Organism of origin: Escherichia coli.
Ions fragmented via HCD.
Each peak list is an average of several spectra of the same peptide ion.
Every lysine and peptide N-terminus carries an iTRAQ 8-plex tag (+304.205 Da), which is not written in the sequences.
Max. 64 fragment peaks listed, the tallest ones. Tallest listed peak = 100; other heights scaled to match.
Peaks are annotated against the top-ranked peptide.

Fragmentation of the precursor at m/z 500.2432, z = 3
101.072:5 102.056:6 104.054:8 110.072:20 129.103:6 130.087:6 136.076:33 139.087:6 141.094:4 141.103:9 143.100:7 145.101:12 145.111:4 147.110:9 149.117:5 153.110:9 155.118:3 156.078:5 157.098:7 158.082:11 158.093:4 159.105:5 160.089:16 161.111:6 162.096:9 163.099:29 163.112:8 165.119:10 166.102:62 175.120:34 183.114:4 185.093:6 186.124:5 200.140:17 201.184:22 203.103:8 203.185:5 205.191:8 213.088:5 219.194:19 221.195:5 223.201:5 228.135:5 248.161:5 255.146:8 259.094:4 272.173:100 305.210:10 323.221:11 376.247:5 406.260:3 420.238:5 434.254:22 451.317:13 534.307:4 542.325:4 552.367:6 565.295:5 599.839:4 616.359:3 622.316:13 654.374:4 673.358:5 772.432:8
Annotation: 175.120 is y1 +R, 272.173 is y2 +P, 434.254 is b1 +E, 565.295 is b2 +M, 622.316 is b3 +G, 158.093 is y1-NH3, 255.146 is y2-NH3, 406.260 is a1, 102.056 is imm(E), 104.054 is imm(M), 136.076 is imm(Y), 305.210 is cleaved tag
Ranked matches: {"EMGYTEPDPR": "99%"}
Modifications: only the fixed ones; Calculated mass: 1497.7076 Da; Protein's organism: Escherichia coli